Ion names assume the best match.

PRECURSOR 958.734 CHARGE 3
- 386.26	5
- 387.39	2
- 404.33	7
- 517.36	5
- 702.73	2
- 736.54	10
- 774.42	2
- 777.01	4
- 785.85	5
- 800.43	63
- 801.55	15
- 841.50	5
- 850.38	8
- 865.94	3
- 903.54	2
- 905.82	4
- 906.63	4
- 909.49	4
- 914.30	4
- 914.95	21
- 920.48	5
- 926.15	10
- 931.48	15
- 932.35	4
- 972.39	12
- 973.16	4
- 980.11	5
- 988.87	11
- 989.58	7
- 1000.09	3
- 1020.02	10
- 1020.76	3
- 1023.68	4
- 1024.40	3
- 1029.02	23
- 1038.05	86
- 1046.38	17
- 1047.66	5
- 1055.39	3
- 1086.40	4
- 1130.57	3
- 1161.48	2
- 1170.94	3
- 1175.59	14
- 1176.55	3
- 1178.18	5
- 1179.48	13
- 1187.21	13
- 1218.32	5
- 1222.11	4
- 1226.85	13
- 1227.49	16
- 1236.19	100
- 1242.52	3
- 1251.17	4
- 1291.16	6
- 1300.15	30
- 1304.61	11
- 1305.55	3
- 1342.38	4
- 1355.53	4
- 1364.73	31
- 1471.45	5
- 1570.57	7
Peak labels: 404.33 y(3) +QEK, 517.36 y(4) +I, 800.43 y(6) +PW, 931.48 y(7) +M, 1046.38 y(8) +D, 1175.59 y(9) +E, 1304.61 y(10) +E, 1342.38 b(11), 1471.45 b(12) +E, 736.54 b(12) 2+, 1570.57 b(13) +V, 785.85 b(13) 2+, 850.38 b(14) 2+ +E, 914.95 b(15) 2+ +E, 972.39 b(16) 2+ +D, 1038.05 b(17) 2+ +M, 1086.40 b(18) 2+ +P, 1179.48 b(19) 2+ +W, 1236.19 b(20) 2+ +I, 1300.15 b(21) 2+ +Q, 1364.73 b(22) 2+ +E, 386.26 y(3)-H2O, 865.94 b(15)-H3PO4 2+, 905.82 b(15)-H2O 2+, 988.87 b(17)-H3PO4 2+, 1029.02 b(17)-H2O 2+, 1130.57 b(19)-H3PO4 2+, 1187.21 b(20)-H3PO4 2+, 1251.17 b(21)-H3PO4 2+, 1291.16 b(21)-H2O 2+, 1355.53 b(22)-H2O 2+, 926.15 precursor-H3PO4 3+, 932.35 y(7) 13C, 1176.55 y(9) 13C, 1305.55 y(10) 13C
Peptide: KNSS(ph)VEEETEEEVEEDMPWIQEK (0.35); alternatively KNSSVEEET(ph)EEEVEEDMPWIQEK (0.35); alternatively KNS(ph)SVEEETEEEVEEDMPWIQEK (0.30)
Precursor neutral mass: 2873.180 Da

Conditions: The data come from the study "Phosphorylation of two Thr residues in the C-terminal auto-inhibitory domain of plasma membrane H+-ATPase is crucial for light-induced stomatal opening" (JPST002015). Source species: Arabidopsis thaliana. Sample details: material: guard cell protoplasts; extract: phosphopeptides (HAMMOC enrichment). The digest was prepared with trypsin. Instrument of acquisition: LTQ Orbitrap. Fragment masses are of low resolution, good to about 0.5 m/z.